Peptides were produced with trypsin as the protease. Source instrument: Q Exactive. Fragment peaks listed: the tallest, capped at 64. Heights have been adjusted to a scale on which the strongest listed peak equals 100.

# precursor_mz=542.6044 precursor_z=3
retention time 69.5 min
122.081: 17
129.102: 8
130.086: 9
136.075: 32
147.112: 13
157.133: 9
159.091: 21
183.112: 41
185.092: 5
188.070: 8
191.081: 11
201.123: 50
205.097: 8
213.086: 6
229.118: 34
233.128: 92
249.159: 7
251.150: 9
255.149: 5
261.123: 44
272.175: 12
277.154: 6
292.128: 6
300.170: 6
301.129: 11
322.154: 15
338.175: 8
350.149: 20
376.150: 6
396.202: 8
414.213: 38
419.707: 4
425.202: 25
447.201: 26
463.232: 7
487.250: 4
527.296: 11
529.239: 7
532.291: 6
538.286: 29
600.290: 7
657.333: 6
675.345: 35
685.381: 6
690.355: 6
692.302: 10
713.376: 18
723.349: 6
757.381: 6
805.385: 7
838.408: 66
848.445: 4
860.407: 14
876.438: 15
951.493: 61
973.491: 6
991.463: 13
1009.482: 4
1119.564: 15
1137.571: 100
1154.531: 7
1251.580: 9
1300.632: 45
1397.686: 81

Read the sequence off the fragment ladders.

The precursor has m/z 542.6044 and charge 3+, which gives a neutral mass of 1624.791 Da.

Here is the y series, read from the C-terminus and starting from water plus a proton (19.018):
y1 147.112: +128.094 = K
y3 425.202: +278.090 = a gap, perhaps D + Y, or F + M, or M + M(+15.99)
y4 538.286: +113.084 = L/I
y5 675.345: +137.059 = H
y6 838.408: +163.063 = Y
y7 951.493: +113.085 = L/I
y8 1137.571: +186.078 = W
y9 1300.632: +163.061 = Y
y10 1397.686: +97.054 = P
Beyond the last y ion, up to the whole peptide (MH+): 228.11 = a gap, perhaps D + L/I, or E + V, or M + P

What the steps support is (228.11 Da)PYWLYHL(278.090 Da)K; they leave the rest open. L is written for L/I.

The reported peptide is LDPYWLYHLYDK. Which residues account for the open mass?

LD weighs 228.111, for the gap of 228.11.
YD weighs 278.090, for the gap of 278.090.
Calculated mass 1624.793 Da; observed 1624.791 Da.

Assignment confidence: very high, 99%
Identified fragments: 129.102 (y1-H2O); 130.086 (y1-NH3); 136.075 (Y immonium); 147.112 (y1); 159.091 (W immonium); 185.092 (internal DP-CO); 201.123 (a2); 213.086 (internal DP); 229.118 (b2); 233.128 (internal PY-CO); 249.159 (internal LY-CO); 251.150 (internal HL); 261.123 (internal PY); 272.175 (internal WL-CO); 277.154 (internal LY); 300.170 (internal WL); 301.129 (internal YH); 322.154 (internal YW-CO); 338.175 (y5++); 350.149 (internal YW); 376.150 (internal DPY); 414.213 (internal LYH); 419.707 (y6++); 425.202 (y3); 447.201 (internal PYW); 463.232 (internal YWL); 527.296 (internal LYHL); 529.239 (internal HLYD); 538.286 (y4); 600.290 (internal WLYH); 657.333 (y5-H2O); 675.345 (y5); 723.349 (internal PYWLY); 838.408 (y6); 860.407 (internal PYWLYH); 951.493 (y7); 1119.564 (y8-H2O); 1137.571 (y8); 1300.632 (y9); 1397.686 (y10)